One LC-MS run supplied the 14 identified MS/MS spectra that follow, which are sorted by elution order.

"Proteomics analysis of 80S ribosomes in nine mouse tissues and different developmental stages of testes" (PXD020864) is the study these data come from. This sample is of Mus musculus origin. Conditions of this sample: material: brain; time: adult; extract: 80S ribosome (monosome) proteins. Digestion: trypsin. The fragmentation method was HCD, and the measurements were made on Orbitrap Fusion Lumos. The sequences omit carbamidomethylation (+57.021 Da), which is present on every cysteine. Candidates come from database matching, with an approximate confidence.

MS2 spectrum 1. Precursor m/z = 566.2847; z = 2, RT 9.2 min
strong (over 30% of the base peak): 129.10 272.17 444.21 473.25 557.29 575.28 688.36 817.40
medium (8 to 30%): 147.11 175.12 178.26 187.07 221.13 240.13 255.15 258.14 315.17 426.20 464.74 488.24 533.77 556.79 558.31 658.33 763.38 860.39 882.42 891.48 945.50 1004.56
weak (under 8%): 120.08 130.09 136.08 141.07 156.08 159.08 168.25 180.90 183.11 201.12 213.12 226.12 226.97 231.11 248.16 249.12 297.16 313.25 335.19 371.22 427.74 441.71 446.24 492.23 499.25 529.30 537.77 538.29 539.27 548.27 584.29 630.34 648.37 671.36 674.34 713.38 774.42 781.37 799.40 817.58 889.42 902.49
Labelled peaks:
a(2) 159.08
y(1) 175.12
internal LS-18 183.11
b(2) 187.07
internal LS 201.12
internal EK-18 240.13
y(2)-17 255.15
internal EK 258.14
y(2) 272.17
b(3)-18 297.16
b(3) 315.17
b(4)-18 426.20
b(4) 444.21
y(8)-17^2 464.74
y(8)^2 473.25
y(4) 488.24
a(5) 529.30
y(9)^2 537.77
b(5) 557.29
y(5) 575.28
y(6) 688.36
y(7)-18 799.40
y(7) 817.40
b(8) 860.39
y(8) 945.50
Sequence: GEKELSSEPR
Match probability: 99%
Other possibilities: none
Modifications: none
Matched intensity: 62%

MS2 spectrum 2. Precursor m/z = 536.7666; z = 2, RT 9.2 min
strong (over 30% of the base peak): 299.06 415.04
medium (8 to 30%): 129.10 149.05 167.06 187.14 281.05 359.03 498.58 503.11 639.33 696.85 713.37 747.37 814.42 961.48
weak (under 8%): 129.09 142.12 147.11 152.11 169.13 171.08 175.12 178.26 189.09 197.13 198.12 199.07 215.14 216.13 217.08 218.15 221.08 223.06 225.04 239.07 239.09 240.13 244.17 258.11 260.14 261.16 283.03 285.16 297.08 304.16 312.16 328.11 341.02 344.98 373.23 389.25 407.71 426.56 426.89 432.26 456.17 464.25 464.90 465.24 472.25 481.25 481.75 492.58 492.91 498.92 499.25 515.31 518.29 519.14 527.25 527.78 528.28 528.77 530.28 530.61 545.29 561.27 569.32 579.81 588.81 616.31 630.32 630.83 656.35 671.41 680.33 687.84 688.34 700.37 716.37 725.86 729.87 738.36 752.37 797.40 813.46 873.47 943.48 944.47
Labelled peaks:
y(1)-18 129.10
y(1) 147.11
a(2) 171.08
b(2) 199.07
y(2) 261.16
b(3) 328.11
y(3) 389.25
b(4) 456.17
y(8)-18^2 472.25
y(8)^2 481.25
y(8)^2 M+1 481.75
y(4) 518.29
y(8)-18 943.48
y(8)-17 944.47
Sequence: [Gln->pyro-Glu]-QSEQVEKNK
Match probability: 90%
Other possibilities: none
Modifications: cyclisation to pyroglutamate on the N-terminus
Matched intensity: 9%

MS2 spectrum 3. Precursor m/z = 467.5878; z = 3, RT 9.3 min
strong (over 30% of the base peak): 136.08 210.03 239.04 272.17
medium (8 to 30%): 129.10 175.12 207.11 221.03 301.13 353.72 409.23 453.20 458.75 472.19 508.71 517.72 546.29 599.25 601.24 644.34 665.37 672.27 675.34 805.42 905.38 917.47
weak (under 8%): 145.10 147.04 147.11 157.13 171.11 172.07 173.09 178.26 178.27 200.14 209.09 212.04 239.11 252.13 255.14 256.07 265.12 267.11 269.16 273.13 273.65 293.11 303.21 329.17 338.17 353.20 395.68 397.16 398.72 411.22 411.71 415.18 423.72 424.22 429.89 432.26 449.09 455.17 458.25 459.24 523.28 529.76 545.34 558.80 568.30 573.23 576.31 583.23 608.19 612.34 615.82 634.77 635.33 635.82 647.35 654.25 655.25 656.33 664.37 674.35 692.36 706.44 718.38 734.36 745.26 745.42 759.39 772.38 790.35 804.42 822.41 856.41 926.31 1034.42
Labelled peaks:
b(2) 171.11
y(1) 175.12
y(2) 303.21
y(12)^3 429.89
y(3) 432.26
y(8)^2 459.24
y(9)^2 523.28
y(4) 545.34
y(10)^2 558.80
y(11)^2 615.82
y(12)-18^2 635.33
y(12)-17^2 635.82
y(12)^2 644.34
b(7) 656.33
y(6) 745.42
b(9) 856.41
y(8) 917.47
Sequence: IGNAKGDEALEKR
Match probability: 90%
Other possibilities: none
Modifications: none
Matched intensity: 14%
Probably mixed in: HYNGEAYEDDEHHPR (4+, m/z 467.94): y(2) 272.17, b(2) 301.13, y(3) 409.23, b(3) 415.18, b(4) 472.19, y(4) 546.29, b(5) 601.24, b(6) 672.27, y(7) 905.38

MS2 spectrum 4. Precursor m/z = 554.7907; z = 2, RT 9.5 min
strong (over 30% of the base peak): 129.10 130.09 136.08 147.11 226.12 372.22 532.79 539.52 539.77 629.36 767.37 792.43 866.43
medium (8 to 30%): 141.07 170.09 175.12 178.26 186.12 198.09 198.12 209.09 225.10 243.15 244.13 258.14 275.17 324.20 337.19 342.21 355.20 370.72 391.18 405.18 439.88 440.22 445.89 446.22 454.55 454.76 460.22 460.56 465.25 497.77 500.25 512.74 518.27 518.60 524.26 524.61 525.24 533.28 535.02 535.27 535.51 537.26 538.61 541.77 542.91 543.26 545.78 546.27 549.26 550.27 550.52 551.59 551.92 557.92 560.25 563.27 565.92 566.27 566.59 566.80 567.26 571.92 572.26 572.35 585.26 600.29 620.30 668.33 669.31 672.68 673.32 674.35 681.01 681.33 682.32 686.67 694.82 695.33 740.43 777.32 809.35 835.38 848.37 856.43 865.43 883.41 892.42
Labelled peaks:
y(1) 175.12
b(2)-17 226.12
b(2) 243.15
b(3)-18 324.20
b(3) 342.21
y(9)^2 497.77
parent-18^2 545.78
parent-17^2 546.27
y(5) 549.26
y(6) 620.30
y(7) 767.37
y(8) 866.43
Sequence: NKVFASSAER
Match probability: 99%
Other possibilities: none
Modifications: none
Matched intensity: 22%

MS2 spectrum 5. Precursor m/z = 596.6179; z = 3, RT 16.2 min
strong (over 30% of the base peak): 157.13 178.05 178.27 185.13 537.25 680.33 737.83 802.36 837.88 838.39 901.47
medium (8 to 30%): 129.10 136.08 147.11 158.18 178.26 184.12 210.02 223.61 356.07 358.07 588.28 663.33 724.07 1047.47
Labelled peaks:
y(1)-18 129.10
y(1) 147.11
a(2) 157.13
b(2) 185.13
y(12)^2 588.28
y(7) 663.33
y(14)^2 680.33
y(15)^2 737.83
y(16)^2 802.36
y(17)^2 837.88
y(17)^2 M+1 838.39
Sequence: IAEDPSRDGPSPTSGSSK
Match probability: 90%
Other possibilities: none
Modifications: none
Matched intensity: 58%

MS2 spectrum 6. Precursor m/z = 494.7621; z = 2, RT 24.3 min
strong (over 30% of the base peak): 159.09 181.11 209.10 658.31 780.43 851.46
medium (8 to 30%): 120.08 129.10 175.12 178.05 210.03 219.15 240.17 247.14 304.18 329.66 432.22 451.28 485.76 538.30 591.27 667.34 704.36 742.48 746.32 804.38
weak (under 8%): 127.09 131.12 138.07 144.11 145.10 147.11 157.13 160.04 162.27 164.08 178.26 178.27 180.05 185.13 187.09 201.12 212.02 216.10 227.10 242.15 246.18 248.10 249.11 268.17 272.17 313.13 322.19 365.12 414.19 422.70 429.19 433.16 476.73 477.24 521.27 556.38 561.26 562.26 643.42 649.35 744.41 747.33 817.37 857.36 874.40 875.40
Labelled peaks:
internal AL-28 157.13
y(1) 175.12
a(2) 181.11
internal AL 185.13
internal SL 201.12
b(2) 209.10
b(3)-18 304.18
b(3) 322.19
parent-18^2 485.76
y(4)-17 521.27
y(4) 538.30
y(5) 667.34
y(6) 780.43
y(7) 851.46
Sequence: HALEYSLR
Match probability: 99%
Other possibilities: none
Modifications: none
Matched intensity: 45%

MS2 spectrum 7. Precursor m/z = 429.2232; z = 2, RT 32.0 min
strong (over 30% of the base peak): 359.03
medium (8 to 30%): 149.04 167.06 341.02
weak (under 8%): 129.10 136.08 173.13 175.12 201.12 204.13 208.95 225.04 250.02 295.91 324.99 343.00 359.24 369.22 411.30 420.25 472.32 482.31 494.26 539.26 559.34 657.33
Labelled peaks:
y(1)-18 129.10
imm Y 136.08
a(2) 173.13
b(2) 201.12
y(4) 494.26
y(5) 657.33
Sequence: SLYPSYK
Match probability: 90%
Other possibilities: none
Modifications: none
Matched intensity: 9%

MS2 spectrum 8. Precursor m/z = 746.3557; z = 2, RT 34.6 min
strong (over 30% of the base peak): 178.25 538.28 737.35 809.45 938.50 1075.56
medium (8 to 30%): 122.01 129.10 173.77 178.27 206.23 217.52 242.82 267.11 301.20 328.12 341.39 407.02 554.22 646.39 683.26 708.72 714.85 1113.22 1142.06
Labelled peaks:
internal HE 267.11
b(3)-18 328.12
y(9)^2 538.28
b(5) 554.22
y(6) 646.39
b(6) 683.26
parent-18^2 737.35
y(7) 809.45
y(8) 938.50
y(9) 1075.56
Sequence: EESAHEYLLSASR
Match probability: 90%
Other possibilities: none
Modifications: none
Matched intensity: 59%

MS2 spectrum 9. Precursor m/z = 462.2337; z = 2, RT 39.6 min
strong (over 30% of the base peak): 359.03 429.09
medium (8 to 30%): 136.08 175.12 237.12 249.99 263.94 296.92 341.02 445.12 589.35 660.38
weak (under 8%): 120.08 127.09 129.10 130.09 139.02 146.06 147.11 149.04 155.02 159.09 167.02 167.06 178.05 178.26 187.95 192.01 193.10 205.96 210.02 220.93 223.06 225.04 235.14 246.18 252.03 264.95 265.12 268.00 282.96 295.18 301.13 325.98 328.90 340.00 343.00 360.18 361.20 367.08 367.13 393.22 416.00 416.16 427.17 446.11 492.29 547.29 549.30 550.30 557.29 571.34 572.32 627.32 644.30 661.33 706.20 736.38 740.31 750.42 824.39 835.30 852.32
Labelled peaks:
y(1)-18 129.10
y(1)-17 130.09
imm Y 136.08
y(1) 147.11
imm W 159.09
a(2) 235.14
y(2) 246.18
y(3) 361.20
y(4) 547.29
y(5)-17 644.30
y(5) 661.33
y(6) 824.39
Sequence: VYNWDVK
Match probability: 90%
Other possibilities: none
Modifications: none
Matched intensity: 9%
Probably mixed in: TYAPVAFR (2+, m/z 462.75): y(1) 175.12, b(2) 265.12, y(3) 393.22, y(4) 492.29, y(5) 589.35, y(6) 660.38

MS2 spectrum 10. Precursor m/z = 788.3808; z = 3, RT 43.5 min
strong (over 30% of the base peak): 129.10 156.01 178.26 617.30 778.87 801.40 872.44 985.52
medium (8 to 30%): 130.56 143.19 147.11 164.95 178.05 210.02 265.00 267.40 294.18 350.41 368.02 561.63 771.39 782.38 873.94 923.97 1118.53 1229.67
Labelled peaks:
y(1)-18 129.10
y(1) 147.11
b(5) 617.30
parent-18^3 782.38
y(7) 801.40
y(8) 872.44
y(16)^2 873.94
y(9) 985.52
y(11) 1229.67
Sequence: KMEEVCGGDKPFLAPNDLQSK
Match probability: 90%
Other possibilities: none
Modifications: only the fixed ones
Matched intensity: 45%

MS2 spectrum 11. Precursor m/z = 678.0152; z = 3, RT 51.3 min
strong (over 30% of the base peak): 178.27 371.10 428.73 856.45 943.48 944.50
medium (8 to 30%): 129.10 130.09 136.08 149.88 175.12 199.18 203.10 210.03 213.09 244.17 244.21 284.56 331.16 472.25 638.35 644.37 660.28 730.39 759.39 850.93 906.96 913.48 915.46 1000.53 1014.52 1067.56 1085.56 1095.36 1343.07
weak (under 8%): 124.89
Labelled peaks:
imm Y 136.08
y(1) 175.12
internal PD 213.09
y(8)^2 428.73
y(9)^2 472.25
b(6)-18 638.35
y(6) 644.37
y(7) 759.39
y(8) 856.45
y(9) 943.48
b(9)-18 1000.53
y(10) 1014.52
y(11)-18 1067.56
y(11) 1085.56
Sequence: EGDKIIYQAASPDEGALVR
Match probability: 90%
Other possibilities: none
Modifications: none
Matched intensity: 46%

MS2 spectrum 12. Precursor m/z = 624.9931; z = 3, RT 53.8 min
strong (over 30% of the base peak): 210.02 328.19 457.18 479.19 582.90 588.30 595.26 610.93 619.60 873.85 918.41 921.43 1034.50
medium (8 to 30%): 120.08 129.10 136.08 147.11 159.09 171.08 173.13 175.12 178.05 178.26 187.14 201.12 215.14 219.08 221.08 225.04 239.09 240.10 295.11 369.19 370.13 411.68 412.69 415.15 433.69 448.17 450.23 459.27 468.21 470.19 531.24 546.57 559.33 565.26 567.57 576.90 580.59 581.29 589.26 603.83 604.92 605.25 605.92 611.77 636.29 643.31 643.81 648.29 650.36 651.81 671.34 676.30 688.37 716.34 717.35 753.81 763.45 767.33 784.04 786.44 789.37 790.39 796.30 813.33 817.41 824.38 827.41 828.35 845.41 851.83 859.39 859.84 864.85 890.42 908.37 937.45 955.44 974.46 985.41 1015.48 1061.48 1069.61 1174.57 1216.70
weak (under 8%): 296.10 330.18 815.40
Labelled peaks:
y(1) 175.12
y(4) 459.27
y(5) 588.30
y(11)-17^2 643.31
y(11)-17^2 M+1 643.81
y(11)^2 651.81
y(12)^2 716.34
y(6) 717.35
b(7) 786.44
y(7)-18 827.41
y(7) 845.41
y(8) 974.46
y(10) 1174.57
Sequence: LKSIEQSIEQEEGLNR
Match probability: 90%
Other possibilities: none
Modifications: none
Matched intensity: 11%

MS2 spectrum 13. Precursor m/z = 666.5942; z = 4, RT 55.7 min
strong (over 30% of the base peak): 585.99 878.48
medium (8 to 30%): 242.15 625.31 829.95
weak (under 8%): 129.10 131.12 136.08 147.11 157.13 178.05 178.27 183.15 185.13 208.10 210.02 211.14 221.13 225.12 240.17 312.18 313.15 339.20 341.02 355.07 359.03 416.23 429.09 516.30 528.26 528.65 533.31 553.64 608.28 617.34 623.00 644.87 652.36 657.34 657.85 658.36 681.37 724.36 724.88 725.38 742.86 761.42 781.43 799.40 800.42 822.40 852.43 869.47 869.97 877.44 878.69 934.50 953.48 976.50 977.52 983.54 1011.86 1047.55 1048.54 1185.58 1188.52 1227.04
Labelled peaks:
imm Y 136.08
a(2) 157.13
internal IP-28 183.15
b(2) 185.13
internal IP 211.14
y(2) 312.18
y(5)^2 313.15
y(4) 528.26
y(16)^3 585.99
y(5)-17 608.28
y(5) 625.31
y(6) 724.36
b(13)^2 742.86
b(14)^2 799.40
y(8) 852.43
y(16)-18^2 869.47
y(16)-17^2 869.97
y(16)^2 878.48
y(17)-17^2 934.50
y(9) 953.48
y(18)-18^2 977.52
y(10)-18 1048.54
Sequence: ALIPHCSEGKDLYILTGAVPSEHR
Match probability: 90%
Other possibilities: none
Modifications: only the fixed ones
Matched intensity: 64%

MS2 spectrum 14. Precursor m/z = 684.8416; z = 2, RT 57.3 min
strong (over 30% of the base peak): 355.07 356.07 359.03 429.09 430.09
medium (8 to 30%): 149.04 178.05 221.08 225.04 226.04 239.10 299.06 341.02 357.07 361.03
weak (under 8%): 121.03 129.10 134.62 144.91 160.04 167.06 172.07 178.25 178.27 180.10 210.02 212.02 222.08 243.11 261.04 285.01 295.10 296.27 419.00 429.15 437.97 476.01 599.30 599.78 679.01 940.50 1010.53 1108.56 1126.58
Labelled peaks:
y(1)-18 129.10
b(2) 172.07
b(3) 243.11
y(4) 599.30
y(7) 940.50
y(8)-18 1108.56
y(8) 1126.58
Sequence: NGAWEIVHWEK
Match probability: 90%
Other possibilities: none
Modifications: none
Matched intensity: 5%